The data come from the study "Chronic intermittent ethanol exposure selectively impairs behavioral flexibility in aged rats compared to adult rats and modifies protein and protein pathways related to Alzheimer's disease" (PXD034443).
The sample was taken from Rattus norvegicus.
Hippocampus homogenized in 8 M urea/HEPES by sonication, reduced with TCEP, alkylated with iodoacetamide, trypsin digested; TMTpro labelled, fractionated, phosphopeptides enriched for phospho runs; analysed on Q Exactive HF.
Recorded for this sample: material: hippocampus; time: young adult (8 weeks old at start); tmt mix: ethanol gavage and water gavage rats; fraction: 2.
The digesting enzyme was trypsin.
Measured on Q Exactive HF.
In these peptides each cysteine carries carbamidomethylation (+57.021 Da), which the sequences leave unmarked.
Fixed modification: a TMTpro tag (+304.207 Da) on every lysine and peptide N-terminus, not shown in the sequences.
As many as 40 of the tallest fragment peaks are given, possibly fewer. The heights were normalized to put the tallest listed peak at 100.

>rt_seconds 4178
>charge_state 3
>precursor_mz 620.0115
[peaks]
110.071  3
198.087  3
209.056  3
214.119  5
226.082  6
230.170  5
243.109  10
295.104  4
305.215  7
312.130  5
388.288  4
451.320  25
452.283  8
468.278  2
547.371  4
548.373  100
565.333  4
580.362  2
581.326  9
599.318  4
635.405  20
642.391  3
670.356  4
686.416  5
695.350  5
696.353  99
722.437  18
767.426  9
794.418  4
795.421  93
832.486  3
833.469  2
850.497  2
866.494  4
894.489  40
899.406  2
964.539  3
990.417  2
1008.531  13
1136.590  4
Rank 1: FEDVVNQSSPK
Confidence: 99%
Runners-up: none
Modified residues: only the fixed ones | From protein: Nucleolysin TIAR (Tial1, A0A9K3Y710) | Protein positions: 210-220 | Precursor neutral mass: 1857.013 Da | Order taken from the database: none
Peak assignments: 214.119 = internal-VN, 243.109 = internal-NQ, 305.215 = cleaved tag, 451.320 = y1, 452.283 = b1, 548.373 = y2, 581.326 = b2, 635.405 = y3, 696.353 = b3, 722.437 = y4, 767.426 = a4, 795.421 = b4, 832.486 = y5-H2O, 833.469 = y5-NH3, 850.497 = y5, 866.494 = a5, 894.489 = b5, 964.539 = y6, 1008.531 = b6, 1136.590 = b7